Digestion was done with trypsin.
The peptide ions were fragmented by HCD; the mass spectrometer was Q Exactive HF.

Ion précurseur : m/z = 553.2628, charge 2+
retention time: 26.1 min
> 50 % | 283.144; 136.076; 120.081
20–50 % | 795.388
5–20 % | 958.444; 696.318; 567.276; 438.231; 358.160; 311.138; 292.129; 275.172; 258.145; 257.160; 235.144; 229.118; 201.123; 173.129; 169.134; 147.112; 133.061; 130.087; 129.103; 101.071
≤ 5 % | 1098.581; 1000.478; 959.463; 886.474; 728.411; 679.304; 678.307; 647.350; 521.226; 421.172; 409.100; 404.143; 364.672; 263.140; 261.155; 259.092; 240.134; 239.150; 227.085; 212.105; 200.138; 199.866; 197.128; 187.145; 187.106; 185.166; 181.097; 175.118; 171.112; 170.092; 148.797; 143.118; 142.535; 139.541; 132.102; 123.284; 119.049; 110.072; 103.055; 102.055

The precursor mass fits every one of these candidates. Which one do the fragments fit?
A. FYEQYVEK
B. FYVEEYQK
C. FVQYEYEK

Choice B, FYVEEYQK.

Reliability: very high, 99%
Labelled peaks: immonium Q 101.07 | immonium E 102.06 | immonium F 120.08 | y_1-H2O 129.10 | y_1-NH3 130.09 | immonium Y 136.08 | y_1 147.11 | internal VE-CO 201.12 | internal VE 229.12 | internal YV-CO 235.14 | y_2-H2O 257.16 | y_2-NH3 258.15 | internal EE 259.09 | internal YV 263.14 | y_2 275.17 | a_2 283.14 | internal YQ 292.13 | b_2 311.14 | internal VEE 358.16 | internal EYQ 421.17 | y_3 438.23 | internal YVEE 521.23 | y_4 567.28 | y_5-H2O 678.31 | y_5 696.32 | y_6 795.39 | y_7 958.44